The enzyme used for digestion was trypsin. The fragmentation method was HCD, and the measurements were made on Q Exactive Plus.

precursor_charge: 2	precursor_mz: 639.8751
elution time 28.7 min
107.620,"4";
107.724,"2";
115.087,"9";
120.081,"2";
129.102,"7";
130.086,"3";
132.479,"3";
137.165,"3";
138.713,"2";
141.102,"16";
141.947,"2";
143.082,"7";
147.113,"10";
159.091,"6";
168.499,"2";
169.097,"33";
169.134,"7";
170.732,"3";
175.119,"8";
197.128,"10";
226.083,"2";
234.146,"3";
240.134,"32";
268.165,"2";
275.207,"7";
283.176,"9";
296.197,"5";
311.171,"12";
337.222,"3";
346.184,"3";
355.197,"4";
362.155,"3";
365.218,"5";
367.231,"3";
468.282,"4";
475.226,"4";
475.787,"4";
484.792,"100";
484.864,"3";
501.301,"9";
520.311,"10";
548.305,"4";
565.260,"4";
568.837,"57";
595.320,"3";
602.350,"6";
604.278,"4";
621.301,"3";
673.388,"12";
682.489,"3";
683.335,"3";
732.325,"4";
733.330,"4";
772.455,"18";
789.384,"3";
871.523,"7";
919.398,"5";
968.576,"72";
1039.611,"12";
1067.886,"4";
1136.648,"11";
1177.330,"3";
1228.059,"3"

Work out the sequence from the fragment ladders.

From precursor m/z 639.8751 and charge 2+, the neutral mass comes to 1277.736 Da.

With water plus a proton (19.018) as the starting point, the y ladder from the C-terminus reads:
y1 147.113: +128.095 = K
y2 275.207: +128.094 = K
y4 501.301: +226.094 = a gap, perhaps E + P
y5 602.350: +101.049 = T
y6 673.388: +71.038 = A
y7 772.455: +99.067 = V
y8 871.523: +99.068 = V
y9 968.576: +97.053 = P
y10 1039.611: +71.035 = A
Last y ion to whole peptide (MH+): 239.13 = an open gap

Starting from a proton (1.007), the b series reads from the N-terminus:
b2 143.082: +142.075 = tentatively A + A
b3 240.134: +97.052 = P
b4 311.171: +71.037 = A

Result: <142.075>PAPVVAT<226.094>KK, incomplete where a mass is shown.

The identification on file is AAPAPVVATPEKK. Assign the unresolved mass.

AA weighs 142.074, for the gap of 142.075.
PE weighs 226.095, for the gap of 226.094.
Its calculated mass is 1277.734 Da, and the precursor gives 1277.736.

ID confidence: confident
Assignments: 115.09 a2, 129.10 y1-H2O, 130.09 y1-NH3, 141.10 internal-AP-CO, 143.08 b2, 147.11 y1, 169.10 internal-AP, 169.13 internal-PV-CO, 197.13 internal-PV, 240.13 b3, 268.17 internal-APV, 275.21 y2, 283.18 a4, 296.20 internal-PVV, 311.17 b4, 355.20 internal-PEK, 365.22 internal-PAPV, 367.23 internal-APVV, 468.28 internal-PVVAT, 475.79 y9-H2O++, 484.79 y9++, 501.30 y4, 520.31 y10++, 568.84 y11++, 602.35 y5, 673.39 y6, 772.46 y7, 871.52 y8, 968.58 y9, 1039.61 y10